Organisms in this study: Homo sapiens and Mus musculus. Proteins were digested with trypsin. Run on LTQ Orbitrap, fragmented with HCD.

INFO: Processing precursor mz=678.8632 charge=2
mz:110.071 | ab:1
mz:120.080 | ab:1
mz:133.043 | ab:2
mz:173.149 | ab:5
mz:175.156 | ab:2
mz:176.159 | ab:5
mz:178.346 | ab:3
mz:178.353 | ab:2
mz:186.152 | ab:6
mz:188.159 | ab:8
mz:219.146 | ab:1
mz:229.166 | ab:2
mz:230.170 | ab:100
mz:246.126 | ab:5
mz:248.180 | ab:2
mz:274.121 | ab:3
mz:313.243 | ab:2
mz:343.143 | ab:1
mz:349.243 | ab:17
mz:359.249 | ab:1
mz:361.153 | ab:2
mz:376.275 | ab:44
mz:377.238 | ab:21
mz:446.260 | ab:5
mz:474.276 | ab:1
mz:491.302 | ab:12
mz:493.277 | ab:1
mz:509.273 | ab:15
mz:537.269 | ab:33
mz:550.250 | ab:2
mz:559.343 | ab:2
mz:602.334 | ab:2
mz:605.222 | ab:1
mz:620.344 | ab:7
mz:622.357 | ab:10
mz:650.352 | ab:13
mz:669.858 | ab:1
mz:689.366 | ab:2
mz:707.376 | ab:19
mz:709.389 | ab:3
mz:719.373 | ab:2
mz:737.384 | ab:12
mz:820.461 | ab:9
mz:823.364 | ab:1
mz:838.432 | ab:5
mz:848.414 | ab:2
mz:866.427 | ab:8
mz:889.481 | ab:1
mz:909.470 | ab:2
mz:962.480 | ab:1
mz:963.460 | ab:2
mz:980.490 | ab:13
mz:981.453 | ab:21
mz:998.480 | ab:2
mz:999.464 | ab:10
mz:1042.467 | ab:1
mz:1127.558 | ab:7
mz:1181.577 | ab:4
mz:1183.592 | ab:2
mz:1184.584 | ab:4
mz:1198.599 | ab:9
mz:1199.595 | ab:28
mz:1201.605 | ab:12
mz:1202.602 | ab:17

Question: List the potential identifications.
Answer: [TMT6plex]-FC[Carbamidomethyl]LSEDK[TMT6plex]
Confidence in the match: 99%
Other possibilities: nothing close

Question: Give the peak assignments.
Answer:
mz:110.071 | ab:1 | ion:n/a
mz:120.080 | ab:1 | ion:imm. F
mz:133.043 | ab:2 | ion:imm. C(cam)
mz:173.149 | ab:5 | ion:n/a
mz:175.156 | ab:2 | ion:n/a
mz:176.159 | ab:5 | ion:n/a
mz:178.346 | ab:3 | ion:n/a
mz:178.353 | ab:2 | ion:n/a
mz:186.152 | ab:6 | ion:n/a
mz:188.159 | ab:8 | ion:n/a
mz:219.146 | ab:1 | ion:n/a
mz:229.166 | ab:2 | ion:n/a
mz:230.170 | ab:100 | ion:intact tag
mz:246.126 | ab:5 | ion:int(C[Carbamidomethyl]L-CO)
mz:248.180 | ab:2 | ion:n/a
mz:274.121 | ab:3 | ion:int(C[Carbamidomethyl]L)
mz:313.243 | ab:2 | ion:n/a
mz:343.143 | ab:1 | ion:int(C[Carbamidomethyl]LS-H2O)
mz:349.243 | ab:17 | ion:a1
mz:359.249 | ab:1 | ion:y1-NH3
mz:361.153 | ab:2 | ion:int(C[Carbamidomethyl]LS)
mz:376.275 | ab:44 | ion:y1
mz:377.238 | ab:21 | ion:b1
mz:446.260 | ab:5 | ion:n/a
mz:474.276 | ab:1 | ion:y2-NH3
mz:491.302 | ab:12 | ion:y2
mz:493.277 | ab:1 | ion:n/a
mz:509.273 | ab:15 | ion:a2
mz:537.269 | ab:33 | ion:b2
mz:550.250 | ab:2 | ion:n/a
mz:559.343 | ab:2 | ion:n/a
mz:602.334 | ab:2 | ion:y3-H2O
mz:605.222 | ab:1 | ion:n/a
mz:620.344 | ab:7 | ion:y3
mz:622.357 | ab:10 | ion:a3
mz:650.352 | ab:13 | ion:b3
mz:669.858 | ab:1 | ion:p-H2O 2+
mz:689.366 | ab:2 | ion:y4-H2O
mz:707.376 | ab:19 | ion:y4
mz:709.389 | ab:3 | ion:a4
mz:719.373 | ab:2 | ion:b4-H2O
mz:737.384 | ab:12 | ion:b4
mz:820.461 | ab:9 | ion:y5
mz:823.364 | ab:1 | ion:n/a
mz:838.432 | ab:5 | ion:a5
mz:848.414 | ab:2 | ion:b5-H2O
mz:866.427 | ab:8 | ion:b5
mz:889.481 | ab:1 | ion:n/a
mz:909.470 | ab:2 | ion:n/a
mz:962.480 | ab:1 | ion:y6-H2O
mz:963.460 | ab:2 | ion:n/a
mz:980.490 | ab:13 | ion:y6
mz:981.453 | ab:21 | ion:b6
mz:998.480 | ab:2 | ion:n/a
mz:999.464 | ab:10 | ion:n/a
mz:1042.467 | ab:1 | ion:n/a
mz:1127.558 | ab:7 | ion:n/a
mz:1181.577 | ab:4 | ion:n/a
mz:1183.592 | ab:2 | ion:n/a
mz:1184.584 | ab:4 | ion:n/a
mz:1198.599 | ab:9 | ion:n/a
mz:1199.595 | ab:28 | ion:n/a
mz:1201.605 | ab:12 | ion:n/a
mz:1202.602 | ab:17 | ion:n/a

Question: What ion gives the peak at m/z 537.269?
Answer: m/z 537.269 is b2: the first 2 residues (FC), charge 1+.

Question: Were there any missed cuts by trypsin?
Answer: No site was missed.

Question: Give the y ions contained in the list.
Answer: y1, y2, y3, y4, y5 and y6.